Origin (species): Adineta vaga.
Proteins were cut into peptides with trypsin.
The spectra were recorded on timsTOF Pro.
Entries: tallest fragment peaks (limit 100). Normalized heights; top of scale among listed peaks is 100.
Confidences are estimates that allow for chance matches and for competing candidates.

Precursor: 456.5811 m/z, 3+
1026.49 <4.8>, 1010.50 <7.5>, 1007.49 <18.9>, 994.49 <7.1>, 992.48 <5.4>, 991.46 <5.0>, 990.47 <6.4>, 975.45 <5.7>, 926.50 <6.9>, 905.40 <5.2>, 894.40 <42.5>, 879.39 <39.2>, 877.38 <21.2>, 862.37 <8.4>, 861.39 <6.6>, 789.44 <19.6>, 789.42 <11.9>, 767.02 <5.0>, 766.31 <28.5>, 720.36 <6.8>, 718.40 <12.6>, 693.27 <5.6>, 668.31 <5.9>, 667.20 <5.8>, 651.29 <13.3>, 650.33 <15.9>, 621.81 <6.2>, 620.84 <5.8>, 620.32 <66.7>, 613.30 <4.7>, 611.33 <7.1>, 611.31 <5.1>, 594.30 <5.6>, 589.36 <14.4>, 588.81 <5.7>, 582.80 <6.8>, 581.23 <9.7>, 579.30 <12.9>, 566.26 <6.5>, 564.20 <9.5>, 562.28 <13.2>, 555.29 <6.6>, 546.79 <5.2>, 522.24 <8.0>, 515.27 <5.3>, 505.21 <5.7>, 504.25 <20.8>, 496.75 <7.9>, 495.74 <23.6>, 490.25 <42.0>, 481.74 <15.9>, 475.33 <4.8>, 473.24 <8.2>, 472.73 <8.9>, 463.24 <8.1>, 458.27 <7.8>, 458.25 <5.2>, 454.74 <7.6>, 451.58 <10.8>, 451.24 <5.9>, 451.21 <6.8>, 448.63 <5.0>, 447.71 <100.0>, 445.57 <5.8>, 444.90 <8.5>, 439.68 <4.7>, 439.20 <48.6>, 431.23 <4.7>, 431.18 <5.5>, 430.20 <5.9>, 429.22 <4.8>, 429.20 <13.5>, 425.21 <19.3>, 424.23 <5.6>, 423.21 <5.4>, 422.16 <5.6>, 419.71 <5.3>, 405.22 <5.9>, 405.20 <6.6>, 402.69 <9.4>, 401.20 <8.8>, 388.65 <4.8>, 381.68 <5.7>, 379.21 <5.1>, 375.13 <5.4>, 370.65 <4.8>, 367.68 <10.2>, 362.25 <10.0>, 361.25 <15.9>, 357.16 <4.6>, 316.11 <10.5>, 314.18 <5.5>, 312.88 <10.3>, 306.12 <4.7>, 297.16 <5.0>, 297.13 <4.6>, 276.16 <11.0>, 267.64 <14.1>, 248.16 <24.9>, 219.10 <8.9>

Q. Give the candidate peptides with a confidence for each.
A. KGQQHAEDIITK [confident]

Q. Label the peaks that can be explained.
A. 248.16 = y2 | 297.16 = b3-NH3 | 314.18 = b3 | 316.11 = internal AED | 381.68 = b7-NH3(2+) | 424.23 = b4-H2O | 425.21 = b4-NH3 | 439.20 = b8-NH3(2+) | 447.71 = b8(2+) | 451.21 = internal GQQH | 454.74 = y8-H2O(2+) | 495.74 = b9-NH3(2+) | 504.25 = b9(2+) | 562.28 = b5-NH3 | 579.30 = b5 | 582.80 = y10-H2O(2+) | 589.36 = y5 | 611.31 = b11(2+) | 620.32 = y11(2+) | 650.33 = b6 | 718.40 = y6 | 789.44 = y7 | 877.38 = b8-NH3 | 894.40 = b8 | 926.50 = y8 | 990.47 = b9-NH3 | 1007.49 = b9

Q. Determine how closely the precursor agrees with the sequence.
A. Calc. m/z 456.5808, error +0.7 ppm.

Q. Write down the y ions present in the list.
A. y2, y5, y6, y7, y8 and y11.

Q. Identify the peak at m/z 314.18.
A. That peak, m/z 314.18, is b3: the first 3 residues (KGQ), charge 1+.

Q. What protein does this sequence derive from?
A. Reticulon-like protein (EDS130_LOCUS12107, A0A815XDP0, Adineta ricciae), residues 67 to 78; number of other genes with the same peptide: 1.